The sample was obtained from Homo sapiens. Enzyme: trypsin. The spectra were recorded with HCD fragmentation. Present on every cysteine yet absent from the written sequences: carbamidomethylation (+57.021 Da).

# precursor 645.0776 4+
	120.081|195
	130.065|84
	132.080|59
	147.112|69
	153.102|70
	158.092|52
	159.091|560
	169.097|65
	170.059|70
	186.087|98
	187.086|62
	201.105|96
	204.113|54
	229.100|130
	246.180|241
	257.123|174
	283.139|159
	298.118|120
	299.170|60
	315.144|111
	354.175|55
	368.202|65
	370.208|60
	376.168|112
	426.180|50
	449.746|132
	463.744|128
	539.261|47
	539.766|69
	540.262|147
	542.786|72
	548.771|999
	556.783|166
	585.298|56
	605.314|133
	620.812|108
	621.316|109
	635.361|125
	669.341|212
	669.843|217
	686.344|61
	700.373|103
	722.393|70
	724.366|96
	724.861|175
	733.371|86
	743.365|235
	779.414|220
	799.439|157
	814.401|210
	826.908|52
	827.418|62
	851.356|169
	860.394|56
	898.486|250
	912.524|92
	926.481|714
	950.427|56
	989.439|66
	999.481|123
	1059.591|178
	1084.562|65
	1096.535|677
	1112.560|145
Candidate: GPGRPAVSGFWQGALPGQAGTSHDVK
P(correct): 0.99
Mods: none
Elemental formula: C114H173N35O34
Intensity explained: 77%
Bond coverage: 16 of 25
From protein: Transcriptional enhancer factor TEF-3 (TEAD4, Q15561)
Protein positions: 153-178
Measured neutral mass: 2576.281 Da
Order not fixed by the main ion series: G1-R4, P5-V7, G13-A14, G17-Q18, S22-D24
Ion assignments: 120.081 Imm-F, 147.112 y1, 158.092 int QG-CO, 159.091 Imm-W, 169.097 int PA, 186.087 int QG, 246.180 y2, 257.123 int QGA, 283.139 int PGQ, 315.144 int WQ, 354.175 int PGQA, 368.202 b4, 370.208 int QGAL, 463.744 b10^2+, 539.766 y11-H2O^2+, 540.262 y11-NH3^2+, 548.771 y11^2+, 556.783 b11^2+, 585.298 y5, 605.314 y12^2+, 620.812 b12^2+, 621.316 b12^2+ M+1, 635.361 b7, 669.341 y14^2+, 669.843 y14^2+ M+1, 686.344 y6, 722.393 b8, 724.366 y15-H2O^2+, 724.861 y15-NH3^2+, 733.371 y15^2+, 743.365 y7, 779.414 b9, 814.401 y8, 898.486 a10, 926.481 b10, 999.481 y10, 1084.562 a11, 1096.535 y11, 1112.560 b11